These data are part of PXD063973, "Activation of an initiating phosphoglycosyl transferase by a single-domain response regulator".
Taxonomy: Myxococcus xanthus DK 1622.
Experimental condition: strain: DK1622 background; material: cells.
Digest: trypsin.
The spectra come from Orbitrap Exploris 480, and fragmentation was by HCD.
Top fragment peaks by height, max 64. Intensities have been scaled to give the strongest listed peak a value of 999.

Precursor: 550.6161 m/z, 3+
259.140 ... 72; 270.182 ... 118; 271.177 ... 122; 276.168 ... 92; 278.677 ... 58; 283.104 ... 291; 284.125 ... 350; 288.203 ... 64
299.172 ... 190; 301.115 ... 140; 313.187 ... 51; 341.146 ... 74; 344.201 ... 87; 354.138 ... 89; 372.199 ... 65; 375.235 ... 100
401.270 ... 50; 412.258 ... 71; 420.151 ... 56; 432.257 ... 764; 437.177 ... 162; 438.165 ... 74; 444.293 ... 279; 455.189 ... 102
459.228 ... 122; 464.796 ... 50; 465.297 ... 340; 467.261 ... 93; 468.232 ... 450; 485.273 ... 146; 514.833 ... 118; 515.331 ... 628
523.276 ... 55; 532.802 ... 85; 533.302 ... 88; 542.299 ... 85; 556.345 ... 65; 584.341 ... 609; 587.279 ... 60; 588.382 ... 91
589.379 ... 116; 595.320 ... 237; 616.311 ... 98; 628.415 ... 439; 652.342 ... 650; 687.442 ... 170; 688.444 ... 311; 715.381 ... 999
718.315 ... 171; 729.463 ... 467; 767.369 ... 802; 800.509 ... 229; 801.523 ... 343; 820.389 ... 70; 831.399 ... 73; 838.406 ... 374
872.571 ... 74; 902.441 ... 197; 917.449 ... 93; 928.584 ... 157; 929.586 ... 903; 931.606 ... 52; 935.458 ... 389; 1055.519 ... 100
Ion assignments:
y2: 276.168
y3: 375.235
y4: 432.257
y5: 595.320
y6: 652.342
y7: 767.369
y8: 838.406
y9: 935.458
y9++: 468.232
b5: 485.273
b6: 584.341
b7: 715.381
b11: 1055.519
y2-NH3: 259.140
y8-H2O: 820.389
y9-H2O: 917.449
y9-H2O++: 459.228
b5-H2O: 467.261
a6: 556.345
internal PAD: 284.125
internal PADG: 341.146
internal LVM: 344.201
Assignment: AGDKLVMPADGYGVTR (secure)
Modified residues: none
Molecular formula: C71H116N20O23S
Monoisotopic mass: 1648.8243 Da
Precursor error: +1.3 ppm
Share of listed intensity explained: 48%
Bond coverage: 10 of 15
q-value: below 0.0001
Source protein: Cys/Met metabolism PLP-dependent enzyme (MXAN_1955, Q1DAY0)
Position in protein: 98-113
Taxon: Myxococcus xanthus
Probably co-isolated: AVGAIVAELKK (2+), giving b4 299.172, b5 412.258, y6 687.442, y9 928.584